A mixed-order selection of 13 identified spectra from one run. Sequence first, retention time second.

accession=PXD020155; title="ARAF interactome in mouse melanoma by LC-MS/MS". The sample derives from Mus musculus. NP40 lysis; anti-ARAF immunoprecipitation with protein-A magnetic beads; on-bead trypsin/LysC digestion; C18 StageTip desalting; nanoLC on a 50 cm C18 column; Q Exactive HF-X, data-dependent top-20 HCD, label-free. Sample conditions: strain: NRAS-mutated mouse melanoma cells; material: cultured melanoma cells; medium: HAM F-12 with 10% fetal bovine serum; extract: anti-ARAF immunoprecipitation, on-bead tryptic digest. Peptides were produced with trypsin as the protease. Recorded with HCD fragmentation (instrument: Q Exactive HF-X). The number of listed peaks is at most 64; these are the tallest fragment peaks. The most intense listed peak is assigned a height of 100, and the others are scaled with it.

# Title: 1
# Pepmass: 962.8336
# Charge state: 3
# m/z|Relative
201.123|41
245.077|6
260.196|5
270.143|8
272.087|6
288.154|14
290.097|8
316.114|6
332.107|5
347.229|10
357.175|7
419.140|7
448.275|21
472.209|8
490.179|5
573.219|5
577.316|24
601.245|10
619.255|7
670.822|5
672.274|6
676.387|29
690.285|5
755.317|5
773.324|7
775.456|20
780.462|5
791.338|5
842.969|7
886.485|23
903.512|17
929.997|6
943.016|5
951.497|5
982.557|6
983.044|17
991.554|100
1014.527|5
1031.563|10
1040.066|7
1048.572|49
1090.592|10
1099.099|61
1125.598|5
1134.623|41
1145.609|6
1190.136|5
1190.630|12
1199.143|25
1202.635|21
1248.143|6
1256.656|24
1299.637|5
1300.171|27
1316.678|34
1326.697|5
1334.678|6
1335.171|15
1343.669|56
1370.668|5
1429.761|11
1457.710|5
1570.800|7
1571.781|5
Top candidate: SLSSDEATNPISRVLNGNQQVVETSLK (confident)
Peak annotations:
991.554 y18 2+
1099.099 y20 2+
1343.669 y25 2+
1048.572 y19 2+
1134.623 y21 2+
201.123 b2
1316.678 y12
676.387 y6
1300.171 y24 2+
1199.143 y22 2+
1256.656 y23 2+
577.316 y5
886.485 y16 2+
448.275 y4
1202.635 y11
775.456 y7
983.044 y18-NH3 2+
903.512 y8
1335.171 y25-NH3 2+
288.154 b3
1190.630 y22-NH3 2+
1429.761 y13
1090.592 y20-NH3 2+
1031.563 y9
601.245 b6-H2O
347.229 y3
290.097 internal SSD
270.143 b3-H2O
472.209 b5-H2O
1040.066 y19-NH3 2+
1570.800 b15
357.175 b4-H2O
419.140 internal SSDE
619.255 b6
842.969 y15 2+
773.324 b8-H2O
982.557 y18-H2O 2+
1248.143 y23-NH3 2+
1145.609 y10
1334.678 y25-H2O 2+
272.087 internal SSD-H2O
316.114 internal DEA
672.274 b7-H2O
245.077 internal DE
690.285 b7
1190.136 y22-H2O 2+
1125.598 y21-H2O 2+
1457.710 b14
670.822 b13-H2O 2+
791.338 b8
332.107 internal SDE
1299.637 y12-NH3
260.196 y2
943.016 y17 2+
Eluted at 73.5 min

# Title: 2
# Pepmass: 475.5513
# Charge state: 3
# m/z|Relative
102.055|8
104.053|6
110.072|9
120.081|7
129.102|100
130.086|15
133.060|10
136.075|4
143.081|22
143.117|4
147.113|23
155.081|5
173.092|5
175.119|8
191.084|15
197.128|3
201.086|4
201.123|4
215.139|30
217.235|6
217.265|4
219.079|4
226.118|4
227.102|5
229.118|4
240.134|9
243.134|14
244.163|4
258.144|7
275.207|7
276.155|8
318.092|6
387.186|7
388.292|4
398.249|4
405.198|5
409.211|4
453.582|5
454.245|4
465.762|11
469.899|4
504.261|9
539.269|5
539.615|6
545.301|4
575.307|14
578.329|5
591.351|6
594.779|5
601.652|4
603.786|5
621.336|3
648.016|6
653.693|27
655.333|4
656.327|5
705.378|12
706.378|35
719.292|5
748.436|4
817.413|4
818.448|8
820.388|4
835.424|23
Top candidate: SMEKENMAVEEK (confident)
Peak annotations:
129.102 y1-H2O
147.113 y1
191.084 a2
130.086 y1-NH3
575.307 y5
504.261 y4
102.055 imm(E)
276.155 y2
258.144 y2-H2O
387.186 y3-H2O
104.053 imm(M)
719.292 b6
405.198 y3
539.269 y9 2+
594.779 y10-H2O 2+
603.786 y10 2+
820.388 y7
219.079 b2
Eluted at 24.3 min

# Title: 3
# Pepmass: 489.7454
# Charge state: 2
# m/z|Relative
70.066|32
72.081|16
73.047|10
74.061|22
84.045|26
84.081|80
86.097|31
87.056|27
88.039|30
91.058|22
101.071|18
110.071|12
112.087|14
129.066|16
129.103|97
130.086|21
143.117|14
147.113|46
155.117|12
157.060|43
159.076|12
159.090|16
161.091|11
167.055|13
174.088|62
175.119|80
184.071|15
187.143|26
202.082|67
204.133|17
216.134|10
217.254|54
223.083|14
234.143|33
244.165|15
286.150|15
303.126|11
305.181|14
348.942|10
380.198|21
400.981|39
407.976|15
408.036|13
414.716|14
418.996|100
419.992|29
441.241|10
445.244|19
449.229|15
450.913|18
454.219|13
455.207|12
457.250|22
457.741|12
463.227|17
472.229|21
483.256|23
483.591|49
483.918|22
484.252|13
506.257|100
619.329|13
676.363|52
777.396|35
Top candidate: NSTGLGSQSK (confident)
Peak annotations:
506.257 y5
129.103 y1-H2O
84.081 imm(K-NH3)
202.082 b2
174.088 a2
676.363 y7
147.113 y1
777.396 y8
234.143 y2
86.097 imm(L/I)
87.056 a1
84.045 imm(Q-NH3)
74.061 imm(T)
130.086 y1-NH3
380.198 y8-H2O 2+
101.071 imm(Q)
184.071 b2-H2O
449.229 y4
619.329 y6
303.126 b3
216.134 y2-H2O
Eluted at 17.8 min

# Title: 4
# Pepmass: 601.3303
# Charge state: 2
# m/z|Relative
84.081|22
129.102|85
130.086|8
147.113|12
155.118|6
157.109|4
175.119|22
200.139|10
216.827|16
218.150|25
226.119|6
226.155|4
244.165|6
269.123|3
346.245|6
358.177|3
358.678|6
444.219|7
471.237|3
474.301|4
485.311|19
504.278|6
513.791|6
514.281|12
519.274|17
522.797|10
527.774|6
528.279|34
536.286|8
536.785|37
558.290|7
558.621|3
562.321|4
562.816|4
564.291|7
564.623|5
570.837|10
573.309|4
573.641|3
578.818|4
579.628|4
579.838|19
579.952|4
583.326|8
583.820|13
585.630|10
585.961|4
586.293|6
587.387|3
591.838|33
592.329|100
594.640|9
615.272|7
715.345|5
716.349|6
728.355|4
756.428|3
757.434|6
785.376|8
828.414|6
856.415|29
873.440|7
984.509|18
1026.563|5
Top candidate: EREAELGAKAK (probable)
Peak annotations:
592.329 parent-H2O 2+
129.102 y1-H2O
528.279 b10 2+
856.415 b8
218.150 y2
84.081 imm(K-NH3)
984.509 b9
519.274 b10-H2O 2+
147.113 y1
200.139 y2-H2O
130.086 y1-NH3
785.376 b7
615.272 b5
346.245 y3
728.355 b6
474.301 y5
587.387 y6
269.123 b2-NH3
Eluted at 17.5 min

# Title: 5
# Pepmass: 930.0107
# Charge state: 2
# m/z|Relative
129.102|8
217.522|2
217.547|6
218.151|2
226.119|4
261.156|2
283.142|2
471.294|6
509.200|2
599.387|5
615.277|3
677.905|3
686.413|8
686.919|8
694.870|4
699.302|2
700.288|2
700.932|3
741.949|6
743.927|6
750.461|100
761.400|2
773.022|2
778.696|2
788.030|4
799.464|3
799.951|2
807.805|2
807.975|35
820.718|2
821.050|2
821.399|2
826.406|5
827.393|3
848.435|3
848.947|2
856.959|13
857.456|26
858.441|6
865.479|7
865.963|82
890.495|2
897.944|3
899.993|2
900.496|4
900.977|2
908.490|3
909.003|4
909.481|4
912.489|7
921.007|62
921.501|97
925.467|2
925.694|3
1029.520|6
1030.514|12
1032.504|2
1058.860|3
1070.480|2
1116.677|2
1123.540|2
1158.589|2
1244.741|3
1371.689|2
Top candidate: EDDVRQYVVRKPLNK (confident)
Peak annotations:
750.461 y12 2+
921.501 parent-NH3 2+
921.007 parent-H2O 2+
807.975 y13 2+
857.456 b14 2+ isotope
856.959 b14 2+
129.102 y1-H2O
865.479 y14 2+
471.294 y4
741.949 y12-NH3 2+
599.387 y5
694.870 b11 2+
700.932 y11 2+
799.464 y13-NH3 2+
615.277 b5
1244.741 y10
848.435 b14-NH3 2+
799.951 b13 2+
261.156 y2
1116.677 y9
1371.689 b11-NH3
Eluted at 33.4 min

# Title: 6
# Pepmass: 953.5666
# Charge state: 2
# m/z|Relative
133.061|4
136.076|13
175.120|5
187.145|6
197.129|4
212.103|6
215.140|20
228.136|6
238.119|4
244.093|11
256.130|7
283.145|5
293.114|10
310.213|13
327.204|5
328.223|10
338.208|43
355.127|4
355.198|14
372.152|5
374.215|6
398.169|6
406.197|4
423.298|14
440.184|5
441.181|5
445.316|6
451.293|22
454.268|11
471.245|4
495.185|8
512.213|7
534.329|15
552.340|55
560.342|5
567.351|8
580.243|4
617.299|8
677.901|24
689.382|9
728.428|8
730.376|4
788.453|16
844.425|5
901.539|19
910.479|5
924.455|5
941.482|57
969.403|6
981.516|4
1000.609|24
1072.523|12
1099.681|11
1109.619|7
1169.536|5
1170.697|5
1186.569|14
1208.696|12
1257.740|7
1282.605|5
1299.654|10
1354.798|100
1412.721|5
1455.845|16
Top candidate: [Gln->pyro-Glu]-QLLLTPSAVVIVEDAKVK (confident)
Peak annotations:
1354.798 y13
552.340 b5
338.208 b3
1000.609 y9
677.901 y13 2+
451.293 b4
215.140 internal LT
901.539 y8
1455.845 y14
788.453 y7
534.329 b5-H2O
355.198 internal PSAV
423.298 a4
310.213 a3
454.268 internal PSAVV
1099.681 y10
328.223 internal LLT
689.382 y6
728.428 y14 2+
567.351 internal PSAVVI
1257.740 y12
256.130 internal PSA
445.316 y4
187.145 internal LT-CO
560.342 y5
238.119 internal PSA-H2O
197.129 a2
Eluted at 96.2 min

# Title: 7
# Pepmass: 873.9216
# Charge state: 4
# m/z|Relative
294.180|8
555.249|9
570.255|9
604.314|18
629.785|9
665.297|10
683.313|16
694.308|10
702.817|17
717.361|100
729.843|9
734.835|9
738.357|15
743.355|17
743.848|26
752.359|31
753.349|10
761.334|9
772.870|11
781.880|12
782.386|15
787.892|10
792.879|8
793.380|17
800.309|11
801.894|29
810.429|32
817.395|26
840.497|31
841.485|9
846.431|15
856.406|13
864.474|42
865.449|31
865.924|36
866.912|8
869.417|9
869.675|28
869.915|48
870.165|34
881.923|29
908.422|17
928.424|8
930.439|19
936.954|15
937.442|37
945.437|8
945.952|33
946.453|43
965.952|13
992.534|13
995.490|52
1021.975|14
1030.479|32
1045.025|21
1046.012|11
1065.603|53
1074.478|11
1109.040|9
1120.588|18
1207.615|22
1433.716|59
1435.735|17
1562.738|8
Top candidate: QDSNRSEKETTQVVQEAEPESGAQPRPGYFK (confident)
Peak annotations:
717.361 y13 2+
1433.716 y13
995.490 y18 2+
946.453 y17 2+ isotope
864.474 y7
937.442 y17-NH3 2+
865.924 b15 2+
945.952 y17 2+
1030.479 b18 2+
752.359 b13 2+
801.894 b14 2+
881.923 y16 2+
869.675 parent-NH3 4+
817.395 y15 2+
743.848 b13-NH3 2+
1207.615 y11
1045.025 y19 2+
930.439 b16 2+
1120.588 y10
604.314 y11 2+
702.817 b12 2+
793.380 b14-NH3 2+
743.355 b13-H2O 2+
936.954 y17-H2O 2+
782.386 y14 2+ isotope
1021.975 b18-NH3 2+
992.534 y8
965.952 b17 2+
781.880 y14 2+
772.870 y14-H2O 2+
800.309 b7-NH3
1074.478 b9
694.308 b12-NH3 2+
1109.040 y20 2+
869.417 parent-H2O 4+
629.785 b11-H2O 2+
570.255 internal PESGAQ
945.437 b8
294.180 y2
928.424 b8-NH3
792.879 b14-H2O 2+
1562.738 y14
Eluted at 42.3 min

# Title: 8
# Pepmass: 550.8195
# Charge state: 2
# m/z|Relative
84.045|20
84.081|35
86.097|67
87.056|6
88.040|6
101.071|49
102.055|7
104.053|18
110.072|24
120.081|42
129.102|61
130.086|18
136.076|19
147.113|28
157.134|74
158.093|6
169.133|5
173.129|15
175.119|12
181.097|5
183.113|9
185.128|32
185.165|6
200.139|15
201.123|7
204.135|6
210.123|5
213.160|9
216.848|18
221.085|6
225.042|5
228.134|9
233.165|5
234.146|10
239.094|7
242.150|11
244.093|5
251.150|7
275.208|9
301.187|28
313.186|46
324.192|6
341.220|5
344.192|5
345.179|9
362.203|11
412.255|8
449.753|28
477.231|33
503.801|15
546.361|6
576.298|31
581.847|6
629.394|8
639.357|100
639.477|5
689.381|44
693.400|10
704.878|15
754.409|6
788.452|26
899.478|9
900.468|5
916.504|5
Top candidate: ALQVLVDQSK (confident)
Peak annotations:
157.134 a2
86.097 imm(L/I)
129.102 y1-H2O
101.071 imm(Q)
313.186 b3
689.381 y6
84.081 imm(K-NH3)
477.231 y4
185.128 b2
576.298 y5
449.753 y8-H2O 2+
147.113 y1
788.452 y7
84.045 imm(Q-NH3)
130.086 y1-NH3
200.139 internal QV-CO
362.203 y3
242.150 internal LQ
234.146 y2
899.478 y8-NH3
228.134 internal QV
213.160 internal VL
345.179 y3-NH3
412.255 b4
185.165 internal VL-CO
88.040 imm(D)
244.093 internal DQ
341.220 internal LQV
916.504 y8
344.192 y3-H2O
Eluted at 46.3 min

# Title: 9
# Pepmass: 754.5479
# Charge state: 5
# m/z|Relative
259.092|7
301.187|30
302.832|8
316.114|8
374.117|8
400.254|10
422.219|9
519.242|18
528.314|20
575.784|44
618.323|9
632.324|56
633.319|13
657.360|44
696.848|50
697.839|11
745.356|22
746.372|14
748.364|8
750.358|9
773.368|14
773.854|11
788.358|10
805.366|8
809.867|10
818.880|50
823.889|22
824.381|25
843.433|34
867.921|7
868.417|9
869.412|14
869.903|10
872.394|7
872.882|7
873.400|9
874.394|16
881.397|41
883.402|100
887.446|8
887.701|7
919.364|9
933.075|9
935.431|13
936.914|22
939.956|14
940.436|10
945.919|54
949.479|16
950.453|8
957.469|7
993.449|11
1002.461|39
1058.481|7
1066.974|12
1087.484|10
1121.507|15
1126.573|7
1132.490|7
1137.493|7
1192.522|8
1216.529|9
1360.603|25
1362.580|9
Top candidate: HSVSNGPRSDLIEDEELEDTGKGSEDEWEQVGPK (confident)
Peak annotations:
883.402 b16 2+
632.324 b12 2+
945.919 y17 2+
818.880 b15 2+
696.848 b13 2+
575.784 b11 2+
657.360 y6
881.397 y16 2+
1002.461 y18 2+
843.433 y7
301.187 y3
1360.603 y12
936.914 y17-H2O 2+
745.356 b14-H2O 2+
823.889 y15 2+
528.314 y5
519.242 b10 2+
874.394 b16-H2O 2+
939.956 b17 2+
773.368 y14 2+
1066.974 y19 2+
993.449 y18-H2O 2+
809.867 b15-H2O 2+
400.254 y4
422.219 y7 2+
933.075 b26 3+
1216.529 y10
374.117 internal EDE
872.394 y16-H2O 2+
872.882 y16-NH3 2+
1058.481 y19-NH3 2+
1132.490 b21-NH3 2+
259.092 internal EE
Eluted at 55.9 min

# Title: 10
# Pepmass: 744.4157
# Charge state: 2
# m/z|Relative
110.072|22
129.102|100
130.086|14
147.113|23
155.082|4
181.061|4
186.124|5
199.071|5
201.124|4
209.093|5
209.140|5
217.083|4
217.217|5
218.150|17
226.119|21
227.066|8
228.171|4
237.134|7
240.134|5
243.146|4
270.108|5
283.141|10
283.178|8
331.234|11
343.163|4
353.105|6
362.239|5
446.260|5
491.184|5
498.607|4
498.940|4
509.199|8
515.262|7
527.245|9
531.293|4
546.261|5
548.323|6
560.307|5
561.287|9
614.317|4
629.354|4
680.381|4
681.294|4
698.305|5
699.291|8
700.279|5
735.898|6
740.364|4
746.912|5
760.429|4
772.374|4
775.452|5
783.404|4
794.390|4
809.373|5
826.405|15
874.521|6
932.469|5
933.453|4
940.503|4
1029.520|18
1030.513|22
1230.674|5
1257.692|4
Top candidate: KEEQVVQVWSKK (confident)
Peak annotations:
129.102 y1-H2O
147.113 y1
130.086 y1-NH3
548.323 y4
874.521 y7
735.898 parent-NH3 2+
1230.674 y10
775.452 y6
362.239 y3
240.134 b2-H2O
531.293 y4-NH3
680.381 y11 2+
940.503 b8
614.317 b5
Eluted at 29.3 min

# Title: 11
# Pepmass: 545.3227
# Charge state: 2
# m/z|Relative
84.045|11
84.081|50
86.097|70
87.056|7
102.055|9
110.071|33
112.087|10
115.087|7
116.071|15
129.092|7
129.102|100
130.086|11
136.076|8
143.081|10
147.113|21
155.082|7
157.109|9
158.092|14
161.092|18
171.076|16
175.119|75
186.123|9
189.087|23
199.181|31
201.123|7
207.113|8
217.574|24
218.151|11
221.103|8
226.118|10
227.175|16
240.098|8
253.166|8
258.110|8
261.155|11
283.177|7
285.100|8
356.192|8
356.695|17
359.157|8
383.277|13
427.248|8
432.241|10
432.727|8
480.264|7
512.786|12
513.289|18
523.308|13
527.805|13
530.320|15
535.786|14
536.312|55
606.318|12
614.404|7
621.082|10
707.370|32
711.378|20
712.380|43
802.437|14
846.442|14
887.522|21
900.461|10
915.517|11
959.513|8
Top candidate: ILRTSSGSIR (probable)
Peak annotations:
175.119 y1
86.097 imm(L/I)
536.312 parent-H2O 2+
707.370 y7
199.181 a2
227.175 b2
846.442 y8-NH3
802.437 b8
158.092 y1-NH3
383.277 b3
606.318 y6
915.517 b9
112.087 imm(R-NH3)
432.241 y8 2+
157.109 y1-H2O
959.513 y9-NH3
480.264 y9-NH3 2+
Eluted at 22.8 min

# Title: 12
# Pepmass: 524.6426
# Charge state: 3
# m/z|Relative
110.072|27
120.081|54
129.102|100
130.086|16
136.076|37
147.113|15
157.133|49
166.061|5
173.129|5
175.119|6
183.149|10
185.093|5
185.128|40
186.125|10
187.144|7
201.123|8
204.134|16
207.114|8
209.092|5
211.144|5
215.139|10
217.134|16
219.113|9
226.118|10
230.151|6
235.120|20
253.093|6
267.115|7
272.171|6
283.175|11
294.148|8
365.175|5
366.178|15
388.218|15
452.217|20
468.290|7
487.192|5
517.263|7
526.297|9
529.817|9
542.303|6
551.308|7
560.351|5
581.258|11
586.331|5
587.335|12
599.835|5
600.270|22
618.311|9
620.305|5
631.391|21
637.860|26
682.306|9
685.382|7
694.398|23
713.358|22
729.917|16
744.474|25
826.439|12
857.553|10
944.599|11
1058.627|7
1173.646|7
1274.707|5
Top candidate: IALTDNSLIARSLGK (confident)
Peak annotations:
129.102 y1-H2O
157.133 a2
185.128 b2
637.860 y12 2+
744.474 y7
694.398 y13 2+
631.391 y6
130.086 y1-NH3
729.917 y14 2+
204.134 y2
147.113 y1
587.335 y11 2+
944.599 y9
857.553 y8
186.125 y2-H2O
529.817 y10 2+
685.382 y13-H2O 2+
1058.627 y10
1173.646 y11
272.171 y5-NH3 2+
560.351 y5
1274.707 y12
Eluted at 63.2 min

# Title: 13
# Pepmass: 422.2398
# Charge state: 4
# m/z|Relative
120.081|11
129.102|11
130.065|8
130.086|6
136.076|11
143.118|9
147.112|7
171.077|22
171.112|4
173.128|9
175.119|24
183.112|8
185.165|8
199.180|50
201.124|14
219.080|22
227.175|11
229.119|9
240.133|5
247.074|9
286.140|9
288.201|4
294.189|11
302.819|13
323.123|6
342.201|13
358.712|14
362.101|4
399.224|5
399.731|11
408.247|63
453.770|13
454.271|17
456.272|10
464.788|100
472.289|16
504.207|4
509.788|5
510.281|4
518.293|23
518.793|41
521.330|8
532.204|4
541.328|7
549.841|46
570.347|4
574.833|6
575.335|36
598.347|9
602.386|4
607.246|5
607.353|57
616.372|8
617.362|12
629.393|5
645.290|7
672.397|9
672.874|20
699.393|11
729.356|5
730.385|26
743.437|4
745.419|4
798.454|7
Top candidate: LLDMDGIIVEKQRR (confident)
Peak annotations:
464.788 y7 2+
408.247 y6 2+
607.353 y10 2+
199.180 a2
549.841 y9 2+
730.385 y12 2+
175.119 y1
219.080 internal DM-CO
672.874 y11 2+
358.712 y5 2+
201.124 internal LD-CO
342.201 b3
227.175 b2
699.393 y5-NH3
294.189 y4 2+
399.731 y6-NH3 2+
456.272 y7-NH3 2+
143.118 internal GI-CO
247.074 internal DM
229.119 internal LD
598.347 y10-H2O 2+
286.140 internal DGI
521.330 y8 2+
541.328 y9-NH3 2+
645.290 b6
798.454 y6-NH3
399.224 internal DGII
171.112 internal GI
362.101 internal DMD
570.347 y4-NH3
Eluted at 52.5 min